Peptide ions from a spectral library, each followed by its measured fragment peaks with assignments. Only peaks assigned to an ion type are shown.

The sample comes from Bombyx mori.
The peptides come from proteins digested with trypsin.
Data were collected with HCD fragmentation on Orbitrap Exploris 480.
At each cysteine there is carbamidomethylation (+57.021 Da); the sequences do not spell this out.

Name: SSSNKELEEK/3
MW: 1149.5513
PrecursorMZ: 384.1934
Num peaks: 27
129.1030 100 y1-18
130.0870 42 y1-17
147.0774 88 a2
147.1137 59 y1
157.0627 11 b2-18
174.0884 4 internal SN-28
175.0725 31 b2
202.0842 11 internal SN
258.1464 46 y2-18
259.0948 5 internal EE
276.1570 36 y2
330.1801 5 internal SNK
354.1712 5 internal ELE-18
372.1811 7 internal ELE
387.1908 26 y3-18
405.1982 14 y3
436.7292 4 y7-17(2+)
445.2384 8 y7(2+)
459.2224 7 internal SNKE
480.2409 8 y8-17(2+)
488.7544 18 y8(2+)
518.2856 31 y4
532.2682 13 y9(2+)
629.3206 9 y5-18
647.3289 35 y5
775.4258 23 y6
889.4701 7 y7
Probability: 99%